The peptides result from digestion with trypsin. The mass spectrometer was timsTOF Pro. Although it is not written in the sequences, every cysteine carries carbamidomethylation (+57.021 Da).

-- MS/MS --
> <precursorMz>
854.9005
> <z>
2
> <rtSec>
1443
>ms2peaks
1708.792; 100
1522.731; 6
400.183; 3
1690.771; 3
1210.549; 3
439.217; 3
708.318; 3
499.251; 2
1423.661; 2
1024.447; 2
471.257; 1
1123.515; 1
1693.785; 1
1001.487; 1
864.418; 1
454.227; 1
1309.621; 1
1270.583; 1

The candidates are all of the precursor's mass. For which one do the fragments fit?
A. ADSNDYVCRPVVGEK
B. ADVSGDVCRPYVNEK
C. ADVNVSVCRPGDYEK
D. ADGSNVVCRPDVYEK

C
Matching b and y ions: 1 for A, 2 for B, 13 for C and 3 for D.

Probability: 0.99
What each peak is: 1708.792 is prec, 1522.731 is y13, 400.183 is b4, 1210.549 is y10, 439.217 is y3, 708.318 is y6, 499.251 is b5, 1423.661 is y12, 1024.447 is y8, 471.257 is a5, 1123.515 is y9, 1001.487 is b9, 864.418 is y7, 1309.621 is y11, 1270.583 is b12